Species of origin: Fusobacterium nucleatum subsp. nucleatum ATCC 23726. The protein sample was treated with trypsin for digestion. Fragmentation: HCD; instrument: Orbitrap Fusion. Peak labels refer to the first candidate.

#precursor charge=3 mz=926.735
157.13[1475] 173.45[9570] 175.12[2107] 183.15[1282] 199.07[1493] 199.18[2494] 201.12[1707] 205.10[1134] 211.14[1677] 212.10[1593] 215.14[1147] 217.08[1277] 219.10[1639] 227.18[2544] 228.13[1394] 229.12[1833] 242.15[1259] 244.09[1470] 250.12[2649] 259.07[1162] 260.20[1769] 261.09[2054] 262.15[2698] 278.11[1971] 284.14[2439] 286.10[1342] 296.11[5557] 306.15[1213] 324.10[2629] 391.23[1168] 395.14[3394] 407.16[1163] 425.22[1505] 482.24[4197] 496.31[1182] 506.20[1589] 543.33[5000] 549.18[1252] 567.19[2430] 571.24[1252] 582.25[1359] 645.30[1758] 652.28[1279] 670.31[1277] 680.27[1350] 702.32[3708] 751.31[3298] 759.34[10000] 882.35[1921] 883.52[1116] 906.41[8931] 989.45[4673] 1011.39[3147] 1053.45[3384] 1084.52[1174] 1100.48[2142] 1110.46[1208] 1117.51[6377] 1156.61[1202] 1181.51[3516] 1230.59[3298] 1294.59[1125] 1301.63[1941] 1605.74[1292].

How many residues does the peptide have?
25 residues in total.

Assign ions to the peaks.
175.12 y1 +R | 262.15 y2 +S | 425.22 y3 +Y | 482.24 y4 +G | 645.30 y5 +Y | 702.32 y6 +G | 759.34 y7 +G | 906.41 y8 +F | 1053.45 y9 +M[+15.9949] | 1181.51 y10 +Q | 1294.59 y11 +I | 324.10 b2 +C[+57.0215]Y | 395.14 b3 +A | 567.19 b5 +GD | 680.27 b6 +I | 751.31 b7 +A | 882.35 b8 +M | 1011.39 b9 +E | 1110.46 b10 +V | 989.45 y9-CH4SO | 1117.51 y10-CH4SO | 582.25 y10-H2O 2+ | 1230.59 y11-CH4SO | 1301.63 y12-CH4SO | 549.18 b5-H2O | 296.11 a2 | 652.28 a6 | 199.07 int. SE-H2O | 201.12 int. DI-CO | 205.10 int. FG | 217.08 int. SE | 229.12 int. DI | 242.15 int. IQ | 244.09 int. AGD | 261.09 int. ME | 278.11 int. GGY | 407.16 int. YAGD

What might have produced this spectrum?
C[+57.0215]YAGDIAMEVSSEAIQM[+15.9949]FGGYGYSR
Estimated confidence: confident
Alternatives: n/a

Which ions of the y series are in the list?
y1, y2, y3, y4, y5, y6, y7, y8, y9, y10 and y11.

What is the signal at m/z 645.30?
The ion observed at m/z 645.30 is y5. It represents the last 5 residues (YGYSR), charge 1+.

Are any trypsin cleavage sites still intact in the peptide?
The peptide contains none.

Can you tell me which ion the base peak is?
It is y7 at m/z 759.34: the last 7 residues (GGYGYSR), charge 1+.